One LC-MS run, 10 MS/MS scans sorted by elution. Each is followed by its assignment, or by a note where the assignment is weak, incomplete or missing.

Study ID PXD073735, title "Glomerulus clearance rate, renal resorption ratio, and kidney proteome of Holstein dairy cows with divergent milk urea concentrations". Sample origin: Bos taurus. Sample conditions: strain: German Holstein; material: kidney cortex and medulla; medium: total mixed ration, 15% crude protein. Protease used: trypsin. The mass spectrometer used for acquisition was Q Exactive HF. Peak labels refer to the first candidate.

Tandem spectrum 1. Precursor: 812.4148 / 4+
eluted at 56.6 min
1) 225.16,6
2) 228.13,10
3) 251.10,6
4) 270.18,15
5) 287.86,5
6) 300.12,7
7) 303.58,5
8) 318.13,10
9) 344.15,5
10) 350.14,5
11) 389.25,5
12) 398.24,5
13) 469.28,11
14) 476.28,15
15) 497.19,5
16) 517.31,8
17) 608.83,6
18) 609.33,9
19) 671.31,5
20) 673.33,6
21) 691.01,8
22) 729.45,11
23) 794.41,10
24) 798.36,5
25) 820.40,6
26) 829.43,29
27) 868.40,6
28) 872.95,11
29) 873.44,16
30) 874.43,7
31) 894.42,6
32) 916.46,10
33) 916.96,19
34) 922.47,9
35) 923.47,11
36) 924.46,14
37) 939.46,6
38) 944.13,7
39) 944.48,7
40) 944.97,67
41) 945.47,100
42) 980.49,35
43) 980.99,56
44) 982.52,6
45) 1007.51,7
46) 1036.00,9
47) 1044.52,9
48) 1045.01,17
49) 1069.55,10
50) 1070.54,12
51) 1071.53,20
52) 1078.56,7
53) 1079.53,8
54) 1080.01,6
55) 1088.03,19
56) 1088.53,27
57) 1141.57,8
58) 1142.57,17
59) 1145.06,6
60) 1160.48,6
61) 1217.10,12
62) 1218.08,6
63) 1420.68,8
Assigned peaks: y5 at 517.31, y7 at 729.45, y11++ at 608.83, y15++ at 829.43, y16++ at 872.95, y17++ at 916.46, y18++ at 944.97, y19++ at 980.49, y20++ at 1044.52, y21++ at 1088.03, b3 at 270.18, b4 at 398.24, b5 at 469.28, y20-NH3++ at 1036.00, y21-NH3++ at 1079.53, b7-H2O at 609.33, b9-H2O at 794.41, b11-NH3 at 939.46, internal-GTGQ at 344.15, y17++ 13C at 916.96, y18++ 13C at 945.47, y19++ 13C at 980.99, y21++ 13C at 1088.53
Proposed sequence: GLVQAGTGQGSLSQAGSSPTQDRDTDVLSAALR picked at isotope +3
Match confidence: very likely
Also possible: GLVQAGTGQGSLSQ[+0.9840]AGSSPTQDRDTDVLSAALR picked at isotope +2 (long shot)
The extra dalton could be deamidation or an isotope peak.
Formula: C132H223N43O52
Backbone bonds with an ion: 13 of 32
Protein: Mitochondrial potassium channel (CCDC51, Q5E9Q3)
Precursor neutral mass: 3245.630 Da (M+3 peak)
Order not shown by the fragments: G1-V3, G6-L12, P19-D22, R23-D26, V27-L28, S29-R33

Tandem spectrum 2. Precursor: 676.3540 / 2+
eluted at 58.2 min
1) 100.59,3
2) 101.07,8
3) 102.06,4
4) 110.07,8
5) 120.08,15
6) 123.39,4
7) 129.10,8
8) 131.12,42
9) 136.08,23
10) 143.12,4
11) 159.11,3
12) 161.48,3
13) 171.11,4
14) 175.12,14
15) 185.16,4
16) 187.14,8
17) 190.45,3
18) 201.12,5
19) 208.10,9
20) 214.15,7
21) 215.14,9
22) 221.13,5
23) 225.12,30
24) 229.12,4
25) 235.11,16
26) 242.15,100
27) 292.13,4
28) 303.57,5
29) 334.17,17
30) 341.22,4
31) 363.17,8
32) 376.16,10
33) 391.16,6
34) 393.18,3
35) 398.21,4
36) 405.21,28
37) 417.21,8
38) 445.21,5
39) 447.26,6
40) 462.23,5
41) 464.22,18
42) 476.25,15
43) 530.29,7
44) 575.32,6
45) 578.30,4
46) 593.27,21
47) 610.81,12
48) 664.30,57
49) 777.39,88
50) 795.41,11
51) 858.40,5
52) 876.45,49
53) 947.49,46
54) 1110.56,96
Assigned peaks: y1 at 175.12, y3 at 464.22, y4 at 593.27, y5 at 664.30, y6 at 777.39, y7 at 876.45, y8 at 947.49, y9 at 1110.56, b2 at 242.15, b3 at 405.21, b4 at 476.25, b5 at 575.32, y2-NH3 at 376.16, y10-H2O++ at 610.81, b2-NH3 at 225.12, a2 at 214.15, internal-AV-CO at 143.12, internal-AV at 171.11, internal-YA at 235.11, internal-QY at 292.13, internal-YAV at 334.17, internal-QYA at 363.17, internal-YAVI at 447.26, internal-QYAV at 462.23, imm Q at 101.07, imm E at 102.06, imm Y at 136.08
Proposed sequence: LQYAVIAEAW[+31.9898]R
Match confidence: very likely
Formula: C62H94N16O18
Precursor error: +0.2 ppm
Backbone bonds with an ion: 8 of 10
Protein: Lambda-crystallin homolog (CRYL1, Q8SPX7)
Precursor neutral mass: 1350.693 Da
Order not shown by the fragments: L1-Q2, A9-W10

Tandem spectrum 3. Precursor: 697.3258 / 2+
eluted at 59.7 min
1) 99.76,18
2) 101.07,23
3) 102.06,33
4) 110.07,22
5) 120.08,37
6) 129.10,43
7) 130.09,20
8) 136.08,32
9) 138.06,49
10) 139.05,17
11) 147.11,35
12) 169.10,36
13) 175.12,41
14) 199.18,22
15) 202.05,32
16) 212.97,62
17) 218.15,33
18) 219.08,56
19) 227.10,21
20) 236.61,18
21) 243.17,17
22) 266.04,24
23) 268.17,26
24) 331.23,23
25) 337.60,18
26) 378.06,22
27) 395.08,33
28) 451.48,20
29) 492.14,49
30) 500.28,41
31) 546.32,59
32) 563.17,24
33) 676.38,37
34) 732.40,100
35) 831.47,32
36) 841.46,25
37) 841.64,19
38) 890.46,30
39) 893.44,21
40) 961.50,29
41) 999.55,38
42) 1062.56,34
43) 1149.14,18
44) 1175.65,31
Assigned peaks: y1 at 147.11, y2 at 218.15, y3 at 331.23, y5 at 546.32, y6 at 732.40, y7 at 831.47, y9 at 999.55, y9++ at 500.28, b2 at 266.04, b3 at 395.08, b4 at 492.14, b5 at 563.17, y1-H2O at 129.10, y1-NH3 at 130.09, b3-NH3 at 378.06, internal-PAV at 268.17, imm Q at 101.07, imm E at 102.06
Proposed sequence: C[+47.9847]NEPAVWSQLAK
Match confidence: very likely
Formula: C59H92N16O21S
Precursor error: +1.9 ppm
Backbone bonds with an ion: 9 of 11
Protein: Clathrin heavy chain 1 (CLTC, P49951)
Precursor neutral mass: 1392.637 Da
Order not shown by the fragments: C1-N2, S8-Q9

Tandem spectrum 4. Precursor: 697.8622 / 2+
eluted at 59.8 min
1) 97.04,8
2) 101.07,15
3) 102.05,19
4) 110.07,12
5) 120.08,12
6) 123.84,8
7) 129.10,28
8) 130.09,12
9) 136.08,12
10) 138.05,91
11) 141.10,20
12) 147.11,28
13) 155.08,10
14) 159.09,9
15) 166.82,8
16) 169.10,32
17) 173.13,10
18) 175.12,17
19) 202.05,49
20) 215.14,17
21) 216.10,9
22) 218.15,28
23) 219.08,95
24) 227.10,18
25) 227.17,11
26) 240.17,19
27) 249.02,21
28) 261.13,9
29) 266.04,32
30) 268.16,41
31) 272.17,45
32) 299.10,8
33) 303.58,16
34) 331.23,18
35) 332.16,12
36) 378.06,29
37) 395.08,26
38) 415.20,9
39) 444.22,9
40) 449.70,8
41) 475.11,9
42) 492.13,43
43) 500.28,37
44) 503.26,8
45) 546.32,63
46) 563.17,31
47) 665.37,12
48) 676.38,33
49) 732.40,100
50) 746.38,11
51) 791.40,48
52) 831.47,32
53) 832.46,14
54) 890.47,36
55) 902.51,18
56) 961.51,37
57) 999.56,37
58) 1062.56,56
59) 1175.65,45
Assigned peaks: y1 at 175.12, y5 at 676.38, y6 at 791.40, y7 at 890.47, y8 at 961.51, y9 at 1062.56, y10 at 1175.65, b2 at 219.08, b3 at 332.16, b2-CH4SO at 155.08, b3-CH4SO at 268.16, b4-H2O at 415.20, imm W at 159.09
Proposed sequence: AM[+15.9949]LTAVDWTLTR picked at isotope +1
Match confidence: near certain
Formula: C61H100N16O19S
Backbone bonds with an ion: 7 of 11
Protein: Endoplasmic reticulum transmembrane helix translocase (ATP13A1, F1MYA8)
Precursor neutral mass: 1393.710 Da (M+1 peak)
Order not shown by the fragments: A1-M2, W8-T11

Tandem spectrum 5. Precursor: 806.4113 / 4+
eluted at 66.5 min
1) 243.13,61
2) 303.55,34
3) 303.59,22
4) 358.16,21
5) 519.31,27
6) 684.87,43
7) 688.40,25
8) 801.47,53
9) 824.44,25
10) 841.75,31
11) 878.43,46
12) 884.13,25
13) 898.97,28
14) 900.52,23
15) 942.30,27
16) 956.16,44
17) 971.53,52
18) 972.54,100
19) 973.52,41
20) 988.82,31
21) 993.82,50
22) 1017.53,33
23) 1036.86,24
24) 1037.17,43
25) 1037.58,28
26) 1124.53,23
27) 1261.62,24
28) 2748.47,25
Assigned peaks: y7 at 688.40, y8 at 801.47, y10++ at 519.31, y17++ at 898.97, y23++ at 1261.62, y27+++ at 993.82, y28+++ at 1036.86, b2 at 243.13, b3 at 358.16
Proposed sequence: IEDTLQM[+15.9949]DVQHVSSQESLQHVLTAGLQAK picked at isotope +1
Match confidence: very likely
Formula: C136H225N39O49S
Backbone bonds with an ion: 8 of 28
Protein: Nesprin-2 (SYNE2, F1MF78)
Precursor neutral mass: 3221.616 Da (M+1 peak)
Order not shown by the fragments: T4-Q6, M7-V12, S13-Q19, H20-V21, T23-K29

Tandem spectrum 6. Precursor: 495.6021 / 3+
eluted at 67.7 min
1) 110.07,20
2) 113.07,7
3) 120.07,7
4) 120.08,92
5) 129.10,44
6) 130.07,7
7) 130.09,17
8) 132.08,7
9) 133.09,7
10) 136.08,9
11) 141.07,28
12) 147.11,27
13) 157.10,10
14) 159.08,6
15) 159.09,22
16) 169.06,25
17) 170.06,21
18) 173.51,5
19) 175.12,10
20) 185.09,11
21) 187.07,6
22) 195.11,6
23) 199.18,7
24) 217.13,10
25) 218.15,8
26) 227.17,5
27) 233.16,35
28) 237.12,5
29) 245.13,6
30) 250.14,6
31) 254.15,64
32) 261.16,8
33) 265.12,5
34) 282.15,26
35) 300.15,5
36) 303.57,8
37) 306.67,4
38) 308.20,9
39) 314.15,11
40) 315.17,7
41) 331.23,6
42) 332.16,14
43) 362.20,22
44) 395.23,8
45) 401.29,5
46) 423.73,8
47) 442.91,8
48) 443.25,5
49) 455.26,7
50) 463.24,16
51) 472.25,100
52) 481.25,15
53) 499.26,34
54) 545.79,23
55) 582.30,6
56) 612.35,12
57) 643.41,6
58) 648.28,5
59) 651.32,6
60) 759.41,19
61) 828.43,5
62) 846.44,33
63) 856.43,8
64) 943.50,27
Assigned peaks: nothing assigned
Proposed sequence: none found
Precursor neutral mass: 1483.784 Da

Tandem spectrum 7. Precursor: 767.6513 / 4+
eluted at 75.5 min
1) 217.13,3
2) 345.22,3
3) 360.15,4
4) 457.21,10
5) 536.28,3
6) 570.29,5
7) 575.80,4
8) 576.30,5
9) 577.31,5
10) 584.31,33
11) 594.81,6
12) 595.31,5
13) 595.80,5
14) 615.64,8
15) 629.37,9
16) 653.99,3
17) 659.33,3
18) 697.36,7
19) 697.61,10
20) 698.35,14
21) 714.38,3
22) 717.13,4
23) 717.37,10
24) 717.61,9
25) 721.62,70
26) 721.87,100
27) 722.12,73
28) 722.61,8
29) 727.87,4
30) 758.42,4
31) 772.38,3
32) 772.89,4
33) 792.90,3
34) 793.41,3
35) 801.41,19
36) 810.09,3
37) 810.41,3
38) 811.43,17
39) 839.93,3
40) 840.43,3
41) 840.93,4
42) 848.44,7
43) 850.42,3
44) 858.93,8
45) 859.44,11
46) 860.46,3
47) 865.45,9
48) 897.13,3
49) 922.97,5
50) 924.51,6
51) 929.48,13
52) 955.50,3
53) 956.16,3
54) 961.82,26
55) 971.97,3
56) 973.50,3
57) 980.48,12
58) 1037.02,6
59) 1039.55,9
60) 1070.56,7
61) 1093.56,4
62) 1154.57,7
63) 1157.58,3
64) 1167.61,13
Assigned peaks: nothing assigned
Proposed sequence: no reliable match
Precursor neutral mass: 3066.576 Da

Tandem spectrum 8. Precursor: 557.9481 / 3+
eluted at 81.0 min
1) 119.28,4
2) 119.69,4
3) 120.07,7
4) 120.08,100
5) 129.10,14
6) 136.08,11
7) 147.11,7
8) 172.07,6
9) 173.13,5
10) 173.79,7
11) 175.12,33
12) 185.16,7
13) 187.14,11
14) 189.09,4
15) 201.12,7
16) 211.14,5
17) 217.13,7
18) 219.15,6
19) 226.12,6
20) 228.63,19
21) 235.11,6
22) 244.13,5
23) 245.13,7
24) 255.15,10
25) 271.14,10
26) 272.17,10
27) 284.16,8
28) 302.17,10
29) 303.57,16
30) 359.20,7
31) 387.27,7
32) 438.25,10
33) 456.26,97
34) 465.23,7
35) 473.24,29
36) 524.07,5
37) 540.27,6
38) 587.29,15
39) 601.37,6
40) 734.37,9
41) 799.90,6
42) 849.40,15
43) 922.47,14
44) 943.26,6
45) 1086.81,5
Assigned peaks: y1 at 175.12, y2 at 272.17, y3 at 359.20, y4 at 456.26, y4++ at 228.63, y5 at 587.29, y6 at 734.37, y7 at 849.40, b2 at 189.09, b3 at 302.17, b4 at 465.23, y2-NH3 at 255.15, y4-H2O at 438.25, b3-H2O at 284.16, internal-SI-CO at 173.13, internal-SI at 201.12, internal-PF-CO at 217.13, internal-PF at 245.13, internal-PFLD at 473.24, imm F at 120.08, imm Y at 136.08
Proposed sequence: TSIYPFLDFMPSPR picked at isotope +1
Match confidence: near certain
Formula: C79H115N17O21S
Backbone bonds with an ion: 10 of 13
Protein: Biotinidase (BTD, A6QQ07)
Precursor neutral mass: 1670.822 Da (M+1 peak)
Order not shown by the fragments: T1-S2, P5-L7

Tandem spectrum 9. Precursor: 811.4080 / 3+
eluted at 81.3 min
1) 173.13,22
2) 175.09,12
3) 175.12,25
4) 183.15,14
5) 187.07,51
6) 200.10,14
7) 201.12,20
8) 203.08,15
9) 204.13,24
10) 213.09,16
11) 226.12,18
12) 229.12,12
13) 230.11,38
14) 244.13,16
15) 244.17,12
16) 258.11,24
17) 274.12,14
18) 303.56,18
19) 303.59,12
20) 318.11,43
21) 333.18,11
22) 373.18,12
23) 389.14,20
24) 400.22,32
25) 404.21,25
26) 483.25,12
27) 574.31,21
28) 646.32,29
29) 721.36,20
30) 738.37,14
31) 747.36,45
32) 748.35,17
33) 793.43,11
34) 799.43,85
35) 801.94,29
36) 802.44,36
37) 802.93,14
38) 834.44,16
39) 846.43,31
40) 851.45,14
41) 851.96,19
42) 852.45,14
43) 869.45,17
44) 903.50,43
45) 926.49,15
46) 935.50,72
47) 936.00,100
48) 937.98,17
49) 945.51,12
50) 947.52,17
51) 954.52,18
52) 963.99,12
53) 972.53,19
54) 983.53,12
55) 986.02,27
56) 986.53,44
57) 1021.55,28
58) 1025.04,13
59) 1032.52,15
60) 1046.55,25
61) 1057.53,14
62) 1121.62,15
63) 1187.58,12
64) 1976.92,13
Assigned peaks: y2 at 204.13, y3 at 333.18, y4 at 404.21, y6 at 574.31, y7 at 721.36, y8 at 834.44, y9 at 947.52, y16++ at 851.45, y18++ at 935.50, y19++ at 986.02, y20++ at 1021.55, b2 at 187.07, b3 at 318.11, b4 at 389.14, y18-CH4SO++ at 903.50, y18-H2O++ at 926.49, b17-H2O++ at 846.43, internal-PAG at 226.12, internal-AAT at 244.13, internal-AEG at 258.11, internal-MAA at 274.12, internal-PAGF at 373.18, y18++ 13C at 936.00, y19++ 13C at 986.53
Proposed sequence: GEMAATPAGFAQLTHLLM[+15.9949]GLAEGK picked at isotope +2
Match confidence: near certain
Formula: C106H172N28O33S2
Backbone bonds with an ion: 13 of 23
Protein: Protein deacetylase HDAC6 (HDAC6, A0A3Q1MFK1)
Precursor neutral mass: 2431.202 Da (M+2 peak)
Order not shown by the fragments: G1-E2, P7-A8, G9-H15, G19-L20, G23-K24

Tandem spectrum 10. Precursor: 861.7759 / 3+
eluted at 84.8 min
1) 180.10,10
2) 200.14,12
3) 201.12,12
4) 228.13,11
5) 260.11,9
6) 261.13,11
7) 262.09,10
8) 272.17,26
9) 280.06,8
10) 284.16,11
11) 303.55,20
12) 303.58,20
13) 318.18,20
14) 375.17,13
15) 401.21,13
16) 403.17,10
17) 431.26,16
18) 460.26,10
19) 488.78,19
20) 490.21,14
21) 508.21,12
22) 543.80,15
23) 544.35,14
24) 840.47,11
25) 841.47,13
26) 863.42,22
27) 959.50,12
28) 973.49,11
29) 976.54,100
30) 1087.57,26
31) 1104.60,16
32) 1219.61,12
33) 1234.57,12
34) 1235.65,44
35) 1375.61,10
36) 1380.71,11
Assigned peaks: y3 at 318.18, y4 at 431.26, y5 at 544.35, y9 at 976.54, y9++ at 488.78, y10 at 1104.60, y11 at 1235.65, b4 at 508.21, b11 at 1234.57, y9-NH3 at 959.50, y10-NH3 at 1087.57, y10-H2O++ at 543.80, b3-H2O at 403.17, b4-H2O at 490.21, internal-NI-CO at 200.14, internal-NI at 228.13, internal-MQ at 260.11, internal-LM[+15.9949] at 261.13, internal-M[+15.9949]N at 262.09, internal-LM[+15.9949]N at 375.17
Proposed sequence: FSWSPVGVLM[+15.9949]NIMQPATYLLNGK picked at isotope +1
Match confidence: very likely
Formula: C119H184N28O32S2
Backbone bonds with an ion: 8 of 22
Protein: Alpha-aminoadipic semialdehyde synthase, mitochondrial (AASS, A8E657)
Precursor neutral mass: 2582.306 Da (M+1 peak)
Order not shown by the fragments: F1-S4, P5-N11, P15-Y18, N21-K23